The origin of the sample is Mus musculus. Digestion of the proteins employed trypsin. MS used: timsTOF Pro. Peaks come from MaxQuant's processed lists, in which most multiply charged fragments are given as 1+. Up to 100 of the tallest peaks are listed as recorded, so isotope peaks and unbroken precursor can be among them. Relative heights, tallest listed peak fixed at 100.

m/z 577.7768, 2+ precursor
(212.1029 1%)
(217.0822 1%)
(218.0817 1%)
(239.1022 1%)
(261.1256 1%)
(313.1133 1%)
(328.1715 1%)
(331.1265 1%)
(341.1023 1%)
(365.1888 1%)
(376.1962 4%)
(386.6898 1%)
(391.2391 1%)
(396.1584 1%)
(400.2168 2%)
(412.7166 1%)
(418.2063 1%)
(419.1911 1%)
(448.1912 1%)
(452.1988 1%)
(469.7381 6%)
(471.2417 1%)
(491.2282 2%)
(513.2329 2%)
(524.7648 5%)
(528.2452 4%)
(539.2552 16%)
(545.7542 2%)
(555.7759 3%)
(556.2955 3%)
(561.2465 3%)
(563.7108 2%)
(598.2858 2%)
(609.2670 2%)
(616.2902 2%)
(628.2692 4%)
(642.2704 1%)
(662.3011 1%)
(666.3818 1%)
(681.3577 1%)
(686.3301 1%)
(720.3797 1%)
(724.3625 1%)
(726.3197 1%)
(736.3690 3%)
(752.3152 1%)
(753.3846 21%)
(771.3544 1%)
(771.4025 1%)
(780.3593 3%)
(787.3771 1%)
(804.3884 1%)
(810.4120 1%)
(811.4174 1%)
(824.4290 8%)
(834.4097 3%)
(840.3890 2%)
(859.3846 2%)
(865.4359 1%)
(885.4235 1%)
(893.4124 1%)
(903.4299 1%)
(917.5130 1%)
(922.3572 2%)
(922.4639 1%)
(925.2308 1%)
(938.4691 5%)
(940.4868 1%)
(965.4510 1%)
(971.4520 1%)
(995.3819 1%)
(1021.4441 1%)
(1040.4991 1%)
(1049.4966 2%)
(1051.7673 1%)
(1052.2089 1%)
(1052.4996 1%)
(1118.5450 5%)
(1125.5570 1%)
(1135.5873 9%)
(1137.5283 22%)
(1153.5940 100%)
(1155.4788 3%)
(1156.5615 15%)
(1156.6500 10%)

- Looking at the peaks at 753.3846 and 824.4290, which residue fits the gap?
  Spacing 71.0444 -> alanine (A), residue mass 71.0371.

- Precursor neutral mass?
  1153.539 Da [(m/z − 1.00728) × 2].

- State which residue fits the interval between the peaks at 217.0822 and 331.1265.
  Spacing 114.0443 -> asparagine (N), residue mass 114.0429.

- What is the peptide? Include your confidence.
  DTNAK(hib)YNSR (high, 90%)

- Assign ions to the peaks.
  * 376.20 = y3 +NSR
* 539.26 = y4 +Y
* 753.38 = y5 +K(hib)
* 824.43 = y6 +A
* 412.72 = y6++
* 938.47 = y7 +N
* 469.74 = y7++
* 217.08 = b2 +DT
* 331.13 = b3 +N
* 616.29 = b5 +AK(hib)
* 893.41 = b7 +YN
* 261.13 = y4-H2O++
* 736.37 = y5-NH3
* 313.11 = b3-H2O
* 598.29 = b5-H2O
* 400.22 = internal NAK(hib)

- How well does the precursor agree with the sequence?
  From the calculated m/z, 577.7755, an error of +2.3 ppm follows.

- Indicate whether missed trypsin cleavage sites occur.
  No, none.

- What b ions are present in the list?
  b2, b3, b5 and b7.